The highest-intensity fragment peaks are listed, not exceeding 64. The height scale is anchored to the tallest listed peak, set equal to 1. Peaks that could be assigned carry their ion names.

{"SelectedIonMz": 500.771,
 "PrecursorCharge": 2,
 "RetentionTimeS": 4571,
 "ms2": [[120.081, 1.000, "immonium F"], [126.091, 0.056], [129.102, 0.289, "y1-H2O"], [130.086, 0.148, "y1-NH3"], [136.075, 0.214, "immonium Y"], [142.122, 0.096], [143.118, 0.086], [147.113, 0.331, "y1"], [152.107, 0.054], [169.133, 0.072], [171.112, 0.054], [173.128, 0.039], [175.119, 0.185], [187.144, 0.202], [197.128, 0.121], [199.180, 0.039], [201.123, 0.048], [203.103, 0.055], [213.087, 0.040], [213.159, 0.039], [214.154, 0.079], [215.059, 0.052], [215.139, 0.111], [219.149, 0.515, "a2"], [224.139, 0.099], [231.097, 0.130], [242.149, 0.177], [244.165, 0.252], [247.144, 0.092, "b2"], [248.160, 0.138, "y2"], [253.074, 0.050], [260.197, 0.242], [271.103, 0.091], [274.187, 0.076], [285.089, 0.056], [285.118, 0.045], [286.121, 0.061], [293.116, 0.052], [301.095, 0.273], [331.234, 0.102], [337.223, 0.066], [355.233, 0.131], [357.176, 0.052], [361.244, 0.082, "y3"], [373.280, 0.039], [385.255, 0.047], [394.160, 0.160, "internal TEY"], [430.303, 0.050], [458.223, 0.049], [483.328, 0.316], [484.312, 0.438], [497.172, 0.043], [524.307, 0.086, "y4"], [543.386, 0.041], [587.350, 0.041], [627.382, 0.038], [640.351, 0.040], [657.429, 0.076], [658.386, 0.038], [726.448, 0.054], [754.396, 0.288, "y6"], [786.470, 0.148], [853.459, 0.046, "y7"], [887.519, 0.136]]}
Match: FVTEYLTK (prob. 99%)
Mods: none; Protein's organism: Homo sapiens; Termini: one end was not made by the enzyme; Order taken from the database: T3-E4

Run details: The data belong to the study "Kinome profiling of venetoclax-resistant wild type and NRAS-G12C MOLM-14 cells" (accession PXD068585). The sample was taken from Homo sapiens. Recorded for this sample: strain: MOLM-14; material: cells; genotype: NRAS G12C; extract: multiplexed kinase inhibitor bead enrichment. Digestion protease: trypsin. Spectra were acquired by HCD fragmentation; the instrument was Q Exactive HF.